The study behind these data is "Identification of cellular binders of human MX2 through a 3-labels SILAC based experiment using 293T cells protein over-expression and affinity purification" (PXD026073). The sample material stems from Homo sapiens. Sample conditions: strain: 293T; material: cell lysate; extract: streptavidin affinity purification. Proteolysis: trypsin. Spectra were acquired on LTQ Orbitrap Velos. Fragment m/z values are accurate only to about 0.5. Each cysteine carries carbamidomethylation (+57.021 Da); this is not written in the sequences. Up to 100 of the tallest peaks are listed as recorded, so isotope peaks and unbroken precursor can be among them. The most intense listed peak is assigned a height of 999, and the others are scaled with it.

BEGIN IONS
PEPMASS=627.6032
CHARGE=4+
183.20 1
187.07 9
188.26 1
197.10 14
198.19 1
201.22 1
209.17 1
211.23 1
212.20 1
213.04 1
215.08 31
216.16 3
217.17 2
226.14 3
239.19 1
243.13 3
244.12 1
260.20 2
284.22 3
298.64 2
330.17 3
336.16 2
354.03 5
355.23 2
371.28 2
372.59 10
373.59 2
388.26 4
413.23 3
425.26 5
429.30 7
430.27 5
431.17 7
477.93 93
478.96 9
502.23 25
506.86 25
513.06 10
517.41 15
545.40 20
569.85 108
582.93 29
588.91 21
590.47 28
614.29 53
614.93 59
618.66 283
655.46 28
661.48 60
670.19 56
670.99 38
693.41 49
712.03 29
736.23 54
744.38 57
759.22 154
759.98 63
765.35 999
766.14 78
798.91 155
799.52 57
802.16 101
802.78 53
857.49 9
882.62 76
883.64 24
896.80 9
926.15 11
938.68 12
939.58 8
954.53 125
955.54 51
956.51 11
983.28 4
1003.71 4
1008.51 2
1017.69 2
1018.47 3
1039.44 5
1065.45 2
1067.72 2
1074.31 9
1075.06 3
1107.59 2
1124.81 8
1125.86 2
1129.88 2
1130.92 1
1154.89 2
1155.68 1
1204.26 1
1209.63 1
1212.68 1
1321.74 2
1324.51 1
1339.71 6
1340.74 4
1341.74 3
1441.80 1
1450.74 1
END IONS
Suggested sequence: WWSLHFLPKLEVLDLAGNQLK
Chance of being right: 60%
Other possibilities: n/a
Observed mass: 2506.384 Da
Fragment assignments:
y4: 502.23
y13-H2O 2+: 712.03
y9-NH3: 954.53
y9-NH3 iso1: 955.54